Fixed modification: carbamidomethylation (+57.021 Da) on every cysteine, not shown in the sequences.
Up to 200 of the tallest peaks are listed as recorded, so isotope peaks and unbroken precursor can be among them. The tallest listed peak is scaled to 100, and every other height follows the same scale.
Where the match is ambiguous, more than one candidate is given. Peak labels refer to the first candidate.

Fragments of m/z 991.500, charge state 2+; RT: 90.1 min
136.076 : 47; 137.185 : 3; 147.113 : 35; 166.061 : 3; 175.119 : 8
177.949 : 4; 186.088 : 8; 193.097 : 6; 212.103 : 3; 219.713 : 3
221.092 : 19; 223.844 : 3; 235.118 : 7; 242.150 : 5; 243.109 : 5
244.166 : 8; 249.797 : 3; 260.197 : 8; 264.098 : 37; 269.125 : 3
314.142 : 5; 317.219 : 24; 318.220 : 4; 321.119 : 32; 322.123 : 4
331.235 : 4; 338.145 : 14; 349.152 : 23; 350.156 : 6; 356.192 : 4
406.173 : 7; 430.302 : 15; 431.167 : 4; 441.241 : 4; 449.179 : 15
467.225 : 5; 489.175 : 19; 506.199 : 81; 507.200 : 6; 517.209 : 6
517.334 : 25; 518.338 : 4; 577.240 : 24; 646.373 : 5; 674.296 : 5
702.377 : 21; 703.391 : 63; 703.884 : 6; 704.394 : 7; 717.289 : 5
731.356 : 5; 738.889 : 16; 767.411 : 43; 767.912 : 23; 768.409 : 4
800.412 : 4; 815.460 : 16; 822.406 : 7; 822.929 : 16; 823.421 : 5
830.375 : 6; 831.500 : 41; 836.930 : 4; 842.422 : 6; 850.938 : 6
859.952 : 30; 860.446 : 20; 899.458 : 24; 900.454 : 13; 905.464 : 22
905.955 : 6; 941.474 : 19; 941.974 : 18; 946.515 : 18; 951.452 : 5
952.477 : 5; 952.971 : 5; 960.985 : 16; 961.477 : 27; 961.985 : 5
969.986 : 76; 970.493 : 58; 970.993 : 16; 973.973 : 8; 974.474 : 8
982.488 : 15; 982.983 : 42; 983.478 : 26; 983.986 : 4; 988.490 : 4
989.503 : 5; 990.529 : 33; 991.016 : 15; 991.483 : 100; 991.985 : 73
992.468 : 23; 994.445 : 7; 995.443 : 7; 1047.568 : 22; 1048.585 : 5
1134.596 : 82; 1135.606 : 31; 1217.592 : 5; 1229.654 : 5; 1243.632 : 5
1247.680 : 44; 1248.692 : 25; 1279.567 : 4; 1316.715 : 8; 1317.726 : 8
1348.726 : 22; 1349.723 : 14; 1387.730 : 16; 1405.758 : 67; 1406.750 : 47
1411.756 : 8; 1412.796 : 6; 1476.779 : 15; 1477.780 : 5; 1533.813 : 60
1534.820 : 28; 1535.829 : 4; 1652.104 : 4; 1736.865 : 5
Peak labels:
147.113	y1 +K
260.197	y2 +I
317.219	y3 +G
430.302	y4 +L
517.334	y5 +S
646.373	y6 +E
703.391	y7 +G
831.500	y8 +K
946.515	y9 +D
1047.568	y10 +T
1134.596	y11 +S
1247.680	y12 +L
1348.726	y13 +T
1405.758	y14 +G
1476.779	y15 +A
738.889	y15^2
1533.813	y16 +G
767.411	y16^2
859.952	y18^2 +GQ
941.474	y19^2 +Y
264.098	b2 +[Carbamyl]-GY
321.119	b3 +G
449.179	b4 +Q
506.199	b5 +G
577.240	b6 +A
1279.567	b13
1229.654	y12-H2O
1387.730	y14-H2O
822.929	y17-NH3^2
850.938	y18-H2O^2
431.167	b4-H2O
489.175	b5-NH3
717.289	b8-H2O
830.375	b9-H2O
982.488	parent-H2O^2
982.983	parent-NH3^2
186.088	internal GQ
193.097	internal YG-CO
221.092	internal YG
243.109	internal GQG
349.152	internal YGQ
406.173	internal YGQG
136.076	Y immonium
318.220	y3 isotope
322.123	b3 isotope
350.156	internal YGQ isotope
507.200	b5 isotope
518.338	y5 isotope
704.394	y7 isotope
767.912	y16^2 isotope
768.409	y16^2 2nd isotope
860.446	y18^2 isotope
941.974	y19^2 isotope
983.478	parent-NH3^2 isotope
983.986	parent-NH3^2 2nd isotope
1135.606	y11 isotope
1248.692	y12 isotope
1349.723	y13 isotope
1406.750	y14 isotope
1477.780	y15 isotope
1534.820	y16 isotope
1535.829	y16 2nd isotope
Best hit: [Carbamyl]-GYGQGAGTLSTDKGESLGIK
Reliability: 0.99
Elemental formula: C83H136N24O32; Monoisotopic mass: 1980.9752 Da; Matched intensity: 63%; Bonds covered: 19 of 19; Source protein: Cysteine and glycine-rich protein 1 (CSRP1, P21291); Organism: Homo sapiens; Observed mass: 1980.985 Da; Order not fixed by the main ion series: none

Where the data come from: The sample was prepared from Homo sapiens. Fragmented by HCD.